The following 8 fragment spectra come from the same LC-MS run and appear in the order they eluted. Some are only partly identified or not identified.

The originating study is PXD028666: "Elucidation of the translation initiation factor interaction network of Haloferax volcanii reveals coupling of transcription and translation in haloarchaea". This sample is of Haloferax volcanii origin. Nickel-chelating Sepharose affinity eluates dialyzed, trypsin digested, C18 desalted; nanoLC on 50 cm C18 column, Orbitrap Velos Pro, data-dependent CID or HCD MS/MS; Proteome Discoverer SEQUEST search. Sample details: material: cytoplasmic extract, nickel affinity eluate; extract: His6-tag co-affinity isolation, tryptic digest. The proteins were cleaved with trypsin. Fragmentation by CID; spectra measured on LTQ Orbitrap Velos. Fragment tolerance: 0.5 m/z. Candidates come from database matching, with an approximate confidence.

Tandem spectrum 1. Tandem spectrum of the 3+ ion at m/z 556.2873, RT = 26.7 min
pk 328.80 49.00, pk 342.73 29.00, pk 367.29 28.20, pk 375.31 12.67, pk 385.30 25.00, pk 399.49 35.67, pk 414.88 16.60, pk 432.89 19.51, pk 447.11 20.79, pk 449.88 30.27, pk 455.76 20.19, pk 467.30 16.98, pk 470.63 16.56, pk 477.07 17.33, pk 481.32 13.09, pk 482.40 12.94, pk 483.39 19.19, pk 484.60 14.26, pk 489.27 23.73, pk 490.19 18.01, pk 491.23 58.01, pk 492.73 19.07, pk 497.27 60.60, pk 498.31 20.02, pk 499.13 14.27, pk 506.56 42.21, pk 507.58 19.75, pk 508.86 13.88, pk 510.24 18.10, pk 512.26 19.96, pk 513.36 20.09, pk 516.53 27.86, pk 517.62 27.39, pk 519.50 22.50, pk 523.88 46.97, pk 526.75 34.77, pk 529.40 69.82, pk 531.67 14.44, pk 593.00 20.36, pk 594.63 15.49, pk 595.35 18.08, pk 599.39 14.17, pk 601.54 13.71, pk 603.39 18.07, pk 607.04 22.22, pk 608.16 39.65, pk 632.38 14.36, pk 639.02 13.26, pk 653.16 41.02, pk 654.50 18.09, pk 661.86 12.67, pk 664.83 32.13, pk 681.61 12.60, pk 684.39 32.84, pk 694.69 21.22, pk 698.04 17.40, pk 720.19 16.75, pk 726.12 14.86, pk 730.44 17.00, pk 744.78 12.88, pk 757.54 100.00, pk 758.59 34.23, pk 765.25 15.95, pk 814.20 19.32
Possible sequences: {"M[+15.9949]RQDHLISASHLSR": "strong, 85%", "other": "very weak, 15%"}
Mods: oxidation on M1
Elemental formula: C68H115N25O22S
Calculated monoisotopic mass: 1665.8369 Da
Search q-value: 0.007
Identified fragments:
375.31: y3
512.26: y4
599.39: y5
757.54: y7
328.80: y9(3+)
684.39: b5
399.49: b6(2+)
455.76: b7(2+)
758.59: y7+i

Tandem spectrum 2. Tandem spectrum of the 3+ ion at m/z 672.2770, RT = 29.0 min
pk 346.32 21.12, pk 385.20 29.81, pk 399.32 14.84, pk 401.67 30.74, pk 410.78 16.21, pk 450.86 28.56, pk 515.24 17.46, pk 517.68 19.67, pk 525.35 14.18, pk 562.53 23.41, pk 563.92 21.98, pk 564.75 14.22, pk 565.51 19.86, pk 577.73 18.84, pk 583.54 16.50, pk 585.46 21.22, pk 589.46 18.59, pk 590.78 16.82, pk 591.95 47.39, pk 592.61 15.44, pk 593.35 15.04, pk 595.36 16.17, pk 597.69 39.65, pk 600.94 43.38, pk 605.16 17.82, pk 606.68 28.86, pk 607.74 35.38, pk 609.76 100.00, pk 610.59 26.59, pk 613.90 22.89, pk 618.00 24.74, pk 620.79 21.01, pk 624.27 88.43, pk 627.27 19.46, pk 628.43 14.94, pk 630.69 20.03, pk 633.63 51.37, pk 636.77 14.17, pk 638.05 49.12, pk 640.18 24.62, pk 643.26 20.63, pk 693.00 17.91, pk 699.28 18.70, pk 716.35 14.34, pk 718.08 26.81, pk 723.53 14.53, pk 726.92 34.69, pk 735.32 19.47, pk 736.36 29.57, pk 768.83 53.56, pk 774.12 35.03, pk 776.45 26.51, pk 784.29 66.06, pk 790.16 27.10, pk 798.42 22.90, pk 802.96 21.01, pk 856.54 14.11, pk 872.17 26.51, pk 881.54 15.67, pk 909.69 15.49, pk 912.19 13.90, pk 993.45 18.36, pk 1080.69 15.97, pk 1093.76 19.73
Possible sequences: {"M[+15.9949]DWPHDPDGEEGSEGGRK": "moderate, 70%", "other": "very weak, 30%"}
Identified fragments:
633.63: y6
609.76: y12(2+)
784.29: y15(2+)
798.42: b6
525.35: b9-H2O(2+)
735.32: y14(2+) or b13(2+)

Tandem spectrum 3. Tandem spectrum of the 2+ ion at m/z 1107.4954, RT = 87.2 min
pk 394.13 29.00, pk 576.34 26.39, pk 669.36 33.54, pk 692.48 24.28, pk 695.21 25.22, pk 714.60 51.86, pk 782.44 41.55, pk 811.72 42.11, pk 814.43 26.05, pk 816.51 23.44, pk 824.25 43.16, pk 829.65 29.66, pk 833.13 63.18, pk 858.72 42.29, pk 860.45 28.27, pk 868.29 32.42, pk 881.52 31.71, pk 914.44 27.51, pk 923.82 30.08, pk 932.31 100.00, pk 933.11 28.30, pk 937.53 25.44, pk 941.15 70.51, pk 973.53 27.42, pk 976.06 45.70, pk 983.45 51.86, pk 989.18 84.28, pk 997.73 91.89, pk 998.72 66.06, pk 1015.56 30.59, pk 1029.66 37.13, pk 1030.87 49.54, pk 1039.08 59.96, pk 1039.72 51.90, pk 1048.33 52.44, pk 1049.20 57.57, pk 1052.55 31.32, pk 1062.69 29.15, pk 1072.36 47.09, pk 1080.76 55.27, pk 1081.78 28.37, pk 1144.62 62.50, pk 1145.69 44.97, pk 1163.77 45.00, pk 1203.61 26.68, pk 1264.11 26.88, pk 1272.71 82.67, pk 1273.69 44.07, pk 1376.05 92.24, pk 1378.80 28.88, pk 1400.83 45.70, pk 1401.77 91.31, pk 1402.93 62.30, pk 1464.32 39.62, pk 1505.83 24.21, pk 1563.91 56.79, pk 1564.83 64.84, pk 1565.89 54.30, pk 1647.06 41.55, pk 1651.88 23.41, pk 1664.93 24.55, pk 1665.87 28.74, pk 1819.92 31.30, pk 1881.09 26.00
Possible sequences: {"EIEARDDWEQQYTSELTT": "very strong, 99%"}
Mods: none
Elemental formula: C94H140N24O38
Calculated monoisotopic mass: 2212.9760 Da
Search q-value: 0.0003
Identified fragments:
814.43: y7
714.60: b6
829.65: b7
1015.56: b8
1144.62: b9
1272.71: b10
1400.83: b11
1563.91: b12
1664.93: b13
833.13: b13(2+)
1881.09: b15
941.15: b15(2+)
1048.33: b17(2+)
997.73: b16(2+) or b8-H2O
1145.69: b9+i
1273.69: b10+i
1564.83: b12+i
1665.87: b13+i

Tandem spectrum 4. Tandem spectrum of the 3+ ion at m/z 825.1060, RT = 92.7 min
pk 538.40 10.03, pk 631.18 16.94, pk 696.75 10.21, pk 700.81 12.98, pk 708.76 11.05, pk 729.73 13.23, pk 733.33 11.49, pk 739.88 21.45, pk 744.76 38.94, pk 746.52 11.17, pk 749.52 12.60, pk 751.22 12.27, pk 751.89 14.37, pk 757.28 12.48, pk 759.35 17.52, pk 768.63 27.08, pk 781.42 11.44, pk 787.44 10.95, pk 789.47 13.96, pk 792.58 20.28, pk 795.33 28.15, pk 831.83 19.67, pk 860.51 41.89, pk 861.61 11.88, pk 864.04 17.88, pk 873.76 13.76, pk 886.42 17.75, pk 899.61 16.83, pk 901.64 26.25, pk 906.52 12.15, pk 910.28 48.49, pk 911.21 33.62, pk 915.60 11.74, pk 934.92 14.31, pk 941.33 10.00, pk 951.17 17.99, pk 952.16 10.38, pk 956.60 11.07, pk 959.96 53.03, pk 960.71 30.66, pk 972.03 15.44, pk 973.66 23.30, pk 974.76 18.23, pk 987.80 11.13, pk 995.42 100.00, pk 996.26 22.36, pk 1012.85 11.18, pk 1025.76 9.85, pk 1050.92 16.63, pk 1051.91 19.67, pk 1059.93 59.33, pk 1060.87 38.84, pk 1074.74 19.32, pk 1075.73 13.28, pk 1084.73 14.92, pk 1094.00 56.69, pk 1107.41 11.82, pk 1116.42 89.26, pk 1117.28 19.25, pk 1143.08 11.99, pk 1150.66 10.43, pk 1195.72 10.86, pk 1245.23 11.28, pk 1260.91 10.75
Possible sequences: {"EIIEAVTERTAWTLNNSKEIR": "very strong, 99%"}
Mods: none
Elemental formula: C107H177N31O36
Calculated monoisotopic mass: 2472.2973 Da
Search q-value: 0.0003
Identified fragments:
746.52: y6
860.51: y7
973.66: y8
1074.74: y9
1260.91: y10
631.18: y10(2+)
795.33: y13(2+)
910.28: y15(2+)
959.96: y16(2+)
995.42: y17(2+)
1059.93: y18(2+)
1116.42: y19(2+)
744.76: y19(3+)
751.22: b13(2+)
1094.00: b19(2+)
861.61: y7+i
974.76: y8+i
1075.73: y9+i

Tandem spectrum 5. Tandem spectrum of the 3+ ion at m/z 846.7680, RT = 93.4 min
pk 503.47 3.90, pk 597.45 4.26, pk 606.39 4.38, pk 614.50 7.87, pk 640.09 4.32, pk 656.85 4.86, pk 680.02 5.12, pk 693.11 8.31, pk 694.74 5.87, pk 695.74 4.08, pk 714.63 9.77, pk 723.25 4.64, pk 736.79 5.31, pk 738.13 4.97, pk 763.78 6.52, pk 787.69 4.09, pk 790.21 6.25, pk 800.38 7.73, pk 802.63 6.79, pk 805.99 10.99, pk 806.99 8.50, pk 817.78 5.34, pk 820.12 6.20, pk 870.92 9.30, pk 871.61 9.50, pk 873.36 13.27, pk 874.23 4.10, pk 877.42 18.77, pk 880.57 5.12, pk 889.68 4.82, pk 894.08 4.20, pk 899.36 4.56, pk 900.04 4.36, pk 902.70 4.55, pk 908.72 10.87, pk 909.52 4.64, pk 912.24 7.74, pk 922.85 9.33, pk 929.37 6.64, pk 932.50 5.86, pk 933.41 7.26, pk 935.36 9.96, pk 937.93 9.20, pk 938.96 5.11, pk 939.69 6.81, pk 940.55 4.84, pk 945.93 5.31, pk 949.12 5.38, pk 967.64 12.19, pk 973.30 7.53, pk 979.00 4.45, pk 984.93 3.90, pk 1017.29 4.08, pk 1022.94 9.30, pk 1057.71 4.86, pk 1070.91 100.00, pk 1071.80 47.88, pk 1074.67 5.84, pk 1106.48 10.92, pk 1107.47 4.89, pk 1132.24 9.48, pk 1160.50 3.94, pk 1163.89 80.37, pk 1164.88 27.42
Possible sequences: {"LVDAPNLADGEAIM[+15.9949]RVQDAGLKPE": "strong, 90%"}
Mods: oxidation on M14
Elemental formula: C108H180N30O38S
Calculated monoisotopic mass: 2537.2796 Da
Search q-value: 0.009
Identified fragments:
873.36: y16(2+)
908.72: y17(2+)
1070.91: y20(2+)
1106.48: y21(2+)
1163.89: y22(2+)

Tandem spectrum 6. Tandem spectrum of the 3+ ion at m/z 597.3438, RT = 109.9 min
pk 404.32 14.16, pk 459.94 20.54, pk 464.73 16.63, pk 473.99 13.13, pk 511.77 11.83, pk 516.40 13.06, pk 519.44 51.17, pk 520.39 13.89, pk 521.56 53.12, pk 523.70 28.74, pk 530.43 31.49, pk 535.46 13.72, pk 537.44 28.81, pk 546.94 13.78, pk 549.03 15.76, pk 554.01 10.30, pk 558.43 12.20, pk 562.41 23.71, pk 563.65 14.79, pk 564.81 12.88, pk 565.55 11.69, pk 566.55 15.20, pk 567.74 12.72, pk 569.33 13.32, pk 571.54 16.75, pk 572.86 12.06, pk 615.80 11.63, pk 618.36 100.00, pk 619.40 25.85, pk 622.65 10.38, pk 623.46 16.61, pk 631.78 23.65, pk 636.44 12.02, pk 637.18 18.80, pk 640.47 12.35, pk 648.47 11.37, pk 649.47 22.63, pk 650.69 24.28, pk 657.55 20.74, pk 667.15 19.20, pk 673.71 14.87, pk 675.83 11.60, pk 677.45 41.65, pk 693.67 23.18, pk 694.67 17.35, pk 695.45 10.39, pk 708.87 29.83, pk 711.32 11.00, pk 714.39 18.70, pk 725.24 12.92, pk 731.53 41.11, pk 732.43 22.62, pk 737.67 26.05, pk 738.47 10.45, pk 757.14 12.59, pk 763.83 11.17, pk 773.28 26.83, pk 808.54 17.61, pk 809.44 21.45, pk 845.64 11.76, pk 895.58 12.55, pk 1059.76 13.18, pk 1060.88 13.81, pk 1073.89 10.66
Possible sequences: {"LHELGVPVTLIVDSAAR": "very strong, 99%"}
Mods: none
Elemental formula: C80H136N22O24
Calculated monoisotopic mass: 1789.0098 Da
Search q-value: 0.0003
Identified fragments:
404.32: y4
519.44: y5
618.36: y6
731.53: y7
571.54: y11(2+)
845.64: b8
1059.76: b10
530.43: b10(2+)
636.44: b12(2+)
737.67: b14(2+)
773.28: b15(2+)
808.54: b16(2+)
521.56: b10-H2O(2+)
649.47: b6 or y13(2+)
520.39: y5+i
619.40: y6+i
732.43: y7+i

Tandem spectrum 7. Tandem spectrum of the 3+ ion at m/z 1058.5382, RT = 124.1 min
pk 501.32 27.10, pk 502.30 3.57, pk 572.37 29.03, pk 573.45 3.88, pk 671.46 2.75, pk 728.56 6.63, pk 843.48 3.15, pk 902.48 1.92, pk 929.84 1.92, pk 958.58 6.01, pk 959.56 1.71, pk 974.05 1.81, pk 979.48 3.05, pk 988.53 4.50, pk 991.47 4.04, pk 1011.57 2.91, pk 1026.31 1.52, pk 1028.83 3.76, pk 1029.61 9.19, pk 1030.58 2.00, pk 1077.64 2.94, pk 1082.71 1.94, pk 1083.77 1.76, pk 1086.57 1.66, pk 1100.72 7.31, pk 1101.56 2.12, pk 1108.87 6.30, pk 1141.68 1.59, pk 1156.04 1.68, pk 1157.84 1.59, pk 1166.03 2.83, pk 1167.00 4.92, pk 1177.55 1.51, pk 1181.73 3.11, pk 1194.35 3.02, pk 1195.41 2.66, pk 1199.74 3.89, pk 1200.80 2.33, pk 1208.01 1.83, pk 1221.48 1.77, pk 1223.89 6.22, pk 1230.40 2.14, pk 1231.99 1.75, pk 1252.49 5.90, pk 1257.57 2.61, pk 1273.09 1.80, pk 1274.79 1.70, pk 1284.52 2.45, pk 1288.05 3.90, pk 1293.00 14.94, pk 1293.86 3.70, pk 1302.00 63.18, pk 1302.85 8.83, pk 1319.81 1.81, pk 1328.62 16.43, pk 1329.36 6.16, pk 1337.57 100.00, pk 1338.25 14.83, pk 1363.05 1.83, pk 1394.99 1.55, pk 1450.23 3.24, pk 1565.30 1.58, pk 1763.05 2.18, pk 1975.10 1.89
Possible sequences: {"DFVKNMITGASQADNAVLVVAADDGVAPQTR": "strong, 90%"}
Mods: none
Elemental formula: C135H221N39O47S
Calculated monoisotopic mass: 3172.5823 Da
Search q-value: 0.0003
Identified fragments:
501.32: y4
572.37: y5
671.46: y6
728.56: y7
843.48: y8
958.58: y9
1029.61: y10
1100.72: y11
1199.74: y12
1077.64: b10
1763.05: b17
1975.10: b19
1108.87: b22(2+)
1223.89: b24(2+)
1252.49: b25(2+)
1302.00: b26(2+)
1337.57: b27(2+)
1011.57: y10-H2O
1181.73: y12-H2O
1028.83: b20-H2O(2+)
1293.00: b26-H2O(2+)
1328.62: b27-H2O(2+) or b27-NH3(2+)
502.30: y4+i
573.45: y5+i
959.56: y9+i
1030.58: y10+i
1101.56: y11+i
1200.80: y12+i

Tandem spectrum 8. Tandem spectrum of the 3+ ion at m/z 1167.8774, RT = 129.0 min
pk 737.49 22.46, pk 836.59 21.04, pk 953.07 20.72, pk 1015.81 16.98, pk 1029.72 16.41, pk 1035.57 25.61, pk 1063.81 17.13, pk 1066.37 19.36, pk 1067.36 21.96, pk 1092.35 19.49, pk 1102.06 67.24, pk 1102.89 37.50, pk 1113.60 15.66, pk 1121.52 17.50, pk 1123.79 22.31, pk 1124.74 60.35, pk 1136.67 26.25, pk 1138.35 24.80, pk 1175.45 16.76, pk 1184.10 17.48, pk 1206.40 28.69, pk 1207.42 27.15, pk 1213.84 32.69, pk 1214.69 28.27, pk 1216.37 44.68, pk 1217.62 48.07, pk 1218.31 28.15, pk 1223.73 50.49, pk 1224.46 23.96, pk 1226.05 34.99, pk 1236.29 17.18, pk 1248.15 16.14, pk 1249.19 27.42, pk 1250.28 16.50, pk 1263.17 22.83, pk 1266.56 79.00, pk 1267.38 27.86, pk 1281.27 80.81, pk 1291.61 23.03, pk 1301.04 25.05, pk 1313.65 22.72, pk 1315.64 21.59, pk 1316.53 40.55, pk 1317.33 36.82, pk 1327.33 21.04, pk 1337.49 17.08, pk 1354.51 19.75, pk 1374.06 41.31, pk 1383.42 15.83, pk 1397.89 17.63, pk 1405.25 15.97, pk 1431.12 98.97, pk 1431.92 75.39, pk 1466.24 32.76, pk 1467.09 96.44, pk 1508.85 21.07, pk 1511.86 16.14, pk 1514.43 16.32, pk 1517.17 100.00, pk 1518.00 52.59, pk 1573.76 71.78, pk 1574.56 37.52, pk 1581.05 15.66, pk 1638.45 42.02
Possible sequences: {"NLELTADNAEDIANIVMDAEGHTIDVDQSTMR": "strong, 90%"}
Mods: none
Elemental formula: C143H233N41O57S2
Calculated monoisotopic mass: 3500.6035 Da
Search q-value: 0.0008
Identified fragments:
737.49: y6
836.59: y7
953.07: y17(2+)
1066.37: y19(2+)
1102.06: y20(2+)
1216.37: y22(2+)
1316.53: y24(2+)
1431.12: y26(2+)
1466.24: y27(2+)
1517.17: y28(2+)
1383.42: b26(2+)